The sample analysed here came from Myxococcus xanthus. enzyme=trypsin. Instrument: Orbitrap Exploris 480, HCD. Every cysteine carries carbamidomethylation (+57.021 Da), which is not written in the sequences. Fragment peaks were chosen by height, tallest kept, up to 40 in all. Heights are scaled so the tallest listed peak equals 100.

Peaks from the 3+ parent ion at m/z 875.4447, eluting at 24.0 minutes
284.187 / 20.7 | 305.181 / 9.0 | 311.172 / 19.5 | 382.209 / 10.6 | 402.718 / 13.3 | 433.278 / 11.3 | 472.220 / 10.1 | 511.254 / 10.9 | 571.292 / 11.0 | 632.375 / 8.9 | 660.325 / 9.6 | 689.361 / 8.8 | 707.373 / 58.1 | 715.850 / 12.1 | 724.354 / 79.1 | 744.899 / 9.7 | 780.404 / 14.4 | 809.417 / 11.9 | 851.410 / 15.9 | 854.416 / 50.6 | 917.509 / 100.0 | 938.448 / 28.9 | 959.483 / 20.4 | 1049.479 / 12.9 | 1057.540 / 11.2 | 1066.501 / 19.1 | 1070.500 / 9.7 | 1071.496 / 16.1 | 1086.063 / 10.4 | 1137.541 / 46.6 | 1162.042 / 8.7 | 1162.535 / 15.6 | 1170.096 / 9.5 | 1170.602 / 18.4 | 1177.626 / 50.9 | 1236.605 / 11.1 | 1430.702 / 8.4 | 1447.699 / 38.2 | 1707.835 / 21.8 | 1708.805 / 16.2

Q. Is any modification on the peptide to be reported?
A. Nope.

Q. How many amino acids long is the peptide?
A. The peptide has 26 residues.

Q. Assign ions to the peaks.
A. 305.181: y3, 433.278: y4, 851.410: y8, 938.448: y9, 1066.501: y10, 1137.541: y11, 1236.605: y12, 1447.699: y14, 724.354: y14^2, 1707.835: y16, 854.416: y16^2, 959.483: y18^2, 1057.540: y20^2, 1086.063: y21^2, 1170.096: y23^2, 780.404: y23^3, 809.417: y24^3, 511.254: b6, 707.373: b8, 917.509: b10, 1177.626: b12, 1049.479: y10-NH3, 715.850: y14-NH3^2, 689.361: b8-H2O, 311.172: int. PNV, 382.209: int. PNVA, 472.220: int. PYPN, 1170.602: y23^2+i

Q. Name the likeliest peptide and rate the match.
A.
  TPSPAGPVPIPYPNVAQSSDTDKGTK (98%)